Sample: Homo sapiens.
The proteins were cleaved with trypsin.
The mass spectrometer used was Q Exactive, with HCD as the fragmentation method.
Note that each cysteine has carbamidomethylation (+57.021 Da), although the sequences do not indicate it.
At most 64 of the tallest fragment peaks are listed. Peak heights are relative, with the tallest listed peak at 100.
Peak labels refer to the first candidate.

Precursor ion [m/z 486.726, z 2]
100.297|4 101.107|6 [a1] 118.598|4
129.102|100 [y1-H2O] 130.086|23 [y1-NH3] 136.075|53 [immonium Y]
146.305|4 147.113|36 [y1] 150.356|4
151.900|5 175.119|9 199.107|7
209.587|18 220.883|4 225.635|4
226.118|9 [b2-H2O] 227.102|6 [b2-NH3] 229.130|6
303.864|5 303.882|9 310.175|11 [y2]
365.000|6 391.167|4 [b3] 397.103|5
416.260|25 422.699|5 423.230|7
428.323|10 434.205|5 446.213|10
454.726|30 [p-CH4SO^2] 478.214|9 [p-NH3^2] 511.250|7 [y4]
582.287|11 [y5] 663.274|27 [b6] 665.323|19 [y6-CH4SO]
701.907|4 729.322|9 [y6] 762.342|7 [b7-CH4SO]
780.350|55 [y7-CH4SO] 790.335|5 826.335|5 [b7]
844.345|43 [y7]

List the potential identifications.
KDM(+15.99)ASNYK - 0.99

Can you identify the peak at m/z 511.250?
Peak m/z 511.250 -> y4: the last 4 residues (SNYK), charge 1+.

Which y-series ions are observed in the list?
y1, y2, y4, y5, y6 and y7.